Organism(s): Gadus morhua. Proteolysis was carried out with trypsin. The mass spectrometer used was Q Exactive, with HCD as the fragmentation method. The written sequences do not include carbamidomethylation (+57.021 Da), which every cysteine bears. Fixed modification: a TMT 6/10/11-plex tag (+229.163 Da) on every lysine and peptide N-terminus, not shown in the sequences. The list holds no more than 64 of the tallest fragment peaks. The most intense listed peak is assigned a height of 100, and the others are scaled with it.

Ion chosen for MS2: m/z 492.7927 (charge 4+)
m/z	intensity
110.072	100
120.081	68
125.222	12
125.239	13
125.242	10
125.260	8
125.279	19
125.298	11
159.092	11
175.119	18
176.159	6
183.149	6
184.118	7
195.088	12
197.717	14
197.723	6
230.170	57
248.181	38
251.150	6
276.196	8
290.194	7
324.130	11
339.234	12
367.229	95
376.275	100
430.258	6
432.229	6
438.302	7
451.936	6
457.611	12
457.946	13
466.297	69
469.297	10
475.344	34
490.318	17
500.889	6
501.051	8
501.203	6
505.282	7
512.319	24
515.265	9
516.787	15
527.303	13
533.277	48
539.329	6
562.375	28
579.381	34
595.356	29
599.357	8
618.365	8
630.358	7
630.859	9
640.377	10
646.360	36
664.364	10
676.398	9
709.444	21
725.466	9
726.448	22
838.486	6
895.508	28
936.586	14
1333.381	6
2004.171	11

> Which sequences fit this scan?
1. HVLFPLHGEFSVK (confidence 99%)

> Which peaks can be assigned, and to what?
110.072	imm H
376.275	y1
367.229	b1
466.297	b2
120.081	imm F
230.170	intact tag
579.381	b3
475.344	y2
895.508	y6
562.375	y3
726.448	b4
709.444	y4
516.787	y7^2
936.586	b6
339.234	a1
195.088	HG internal
324.130	HGE internal
630.859	b9^2 M+1
438.302	a2
630.358	b9^2
184.118	b1^2
290.194	b3^2
251.150	LH internal
838.486	y5

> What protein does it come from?
Tyrosine--tRNA ligase (YARS1, A0A8C5F5L0), residues 266 to 278.

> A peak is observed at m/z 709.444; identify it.
It is y4 at m/z 709.444: the last 4 residues (FSVK), charge 1+.

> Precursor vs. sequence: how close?
The mass error is +0.9 ppm, as the calculated m/z is 492.7922.

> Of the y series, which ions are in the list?
y1, y2, y3, y4, y5, y6 and y7.